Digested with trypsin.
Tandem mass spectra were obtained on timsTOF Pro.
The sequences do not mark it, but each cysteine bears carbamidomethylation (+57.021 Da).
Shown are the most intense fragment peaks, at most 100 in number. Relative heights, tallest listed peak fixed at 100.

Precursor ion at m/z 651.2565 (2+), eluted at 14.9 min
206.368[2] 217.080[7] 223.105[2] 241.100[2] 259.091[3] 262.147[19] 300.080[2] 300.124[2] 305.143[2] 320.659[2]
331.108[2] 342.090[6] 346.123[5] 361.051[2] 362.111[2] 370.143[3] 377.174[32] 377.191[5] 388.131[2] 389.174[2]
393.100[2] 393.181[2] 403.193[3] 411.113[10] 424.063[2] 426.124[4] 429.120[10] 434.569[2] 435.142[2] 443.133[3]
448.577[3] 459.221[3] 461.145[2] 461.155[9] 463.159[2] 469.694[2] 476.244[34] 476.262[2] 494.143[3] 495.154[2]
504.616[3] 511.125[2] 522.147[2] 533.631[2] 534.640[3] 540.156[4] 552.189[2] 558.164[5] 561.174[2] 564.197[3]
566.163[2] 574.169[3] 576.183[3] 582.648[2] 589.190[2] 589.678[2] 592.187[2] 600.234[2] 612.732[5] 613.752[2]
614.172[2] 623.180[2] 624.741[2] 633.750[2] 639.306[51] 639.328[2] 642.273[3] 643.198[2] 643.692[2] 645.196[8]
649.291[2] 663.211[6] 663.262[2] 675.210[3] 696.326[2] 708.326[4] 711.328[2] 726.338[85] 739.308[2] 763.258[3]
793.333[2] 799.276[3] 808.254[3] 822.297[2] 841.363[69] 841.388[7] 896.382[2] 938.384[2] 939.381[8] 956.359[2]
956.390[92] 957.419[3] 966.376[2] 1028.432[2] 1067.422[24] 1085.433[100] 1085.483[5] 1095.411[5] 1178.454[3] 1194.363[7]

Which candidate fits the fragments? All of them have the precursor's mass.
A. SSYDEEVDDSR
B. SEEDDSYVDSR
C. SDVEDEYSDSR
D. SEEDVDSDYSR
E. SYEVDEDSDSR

SEEDDSYVDSR, labeled B. Number of matched b and y ions: 2 for A, 12 for B, 2 for C, 7 for D and 2 for E.

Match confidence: very high
Annotation: 217.080 is b2 | 259.091 is int. EE | 262.147 is y2 | 346.123 is b3 | 377.174 is y3 | 443.133 is b4-H2O | 459.221 is y4-NH3 | 461.155 is b4 | 469.694 is y8-H2O 2+ | 476.244 is y4 | 558.164 is b5-H2O | 639.306 is y5 | 645.196 is b6-H2O | 663.211 is b6 | 708.326 is y6-H2O | 726.338 is y6 | 808.254 is b7-H2O | 841.363 is y7 | 938.384 is y8-H2O | 956.390 is y8 | 1067.422 is y9-H2O | 1085.433 is y9